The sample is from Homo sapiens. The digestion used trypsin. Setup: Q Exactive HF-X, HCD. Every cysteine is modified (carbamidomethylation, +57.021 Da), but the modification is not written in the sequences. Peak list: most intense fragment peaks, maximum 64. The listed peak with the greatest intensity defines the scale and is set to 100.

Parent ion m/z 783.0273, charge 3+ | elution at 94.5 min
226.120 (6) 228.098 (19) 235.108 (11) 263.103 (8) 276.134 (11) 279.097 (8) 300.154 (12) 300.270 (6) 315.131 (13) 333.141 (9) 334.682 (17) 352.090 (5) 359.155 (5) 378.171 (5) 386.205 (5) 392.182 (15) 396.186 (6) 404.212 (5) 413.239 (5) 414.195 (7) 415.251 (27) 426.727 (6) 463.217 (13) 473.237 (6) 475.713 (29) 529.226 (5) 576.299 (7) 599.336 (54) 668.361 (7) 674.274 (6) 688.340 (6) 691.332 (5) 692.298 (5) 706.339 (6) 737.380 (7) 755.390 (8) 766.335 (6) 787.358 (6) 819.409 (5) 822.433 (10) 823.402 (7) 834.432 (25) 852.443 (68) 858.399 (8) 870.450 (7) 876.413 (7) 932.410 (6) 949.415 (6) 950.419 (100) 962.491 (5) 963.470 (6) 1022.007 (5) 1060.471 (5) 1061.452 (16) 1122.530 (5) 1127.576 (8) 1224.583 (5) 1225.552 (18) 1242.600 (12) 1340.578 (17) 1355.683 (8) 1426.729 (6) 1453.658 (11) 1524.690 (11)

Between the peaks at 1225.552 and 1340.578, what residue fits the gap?
Observed 115.026, residue mass 115.027, matched to aspartate (D).

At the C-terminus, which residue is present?
R (arginine).

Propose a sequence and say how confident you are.
STGSVDYLALDFQPSS(ph)PSPHR(+6)
Conf.: very strong

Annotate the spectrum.
y3+: 415.251
y5+: 599.336
y6+: 766.335
y8+: 950.419
y8++: 475.713
y10+: 1225.552
y11+: 1340.578
y12+: 1453.658
y13+: 1524.690
b4+: 333.141
b11+: 1122.530
y6-H3PO4+: 668.361
y6-H3PO4++: 334.682
y7-H3PO4+: 755.390
y8-H3PO4+: 852.443
y8-H2O+: 932.410
y8-H3PO4++: 426.727
y9-H2O+: 1060.471
y9-NH3+: 1061.452
y10-H3PO4+: 1127.576
y11-H3PO4+: 1242.600
y12-H3PO4+: 1355.683
y13-H3PO4+: 1426.729
b3-H2O+: 228.098
b4-H2O+: 315.131
b5-H2O+: 414.195
b6-H2O+: 529.226
b9-H2O+: 876.413
internal-QP: 226.120
internal-DF-CO: 235.108
internal-DF: 263.103
internal-FQ: 276.134
internal-DY: 279.097
internal-ALD: 300.154
internal-PSS(ph): 352.090
internal-GSVD: 359.155
internal-DYL: 392.182
internal-LALD: 413.239
internal-DYLA: 463.217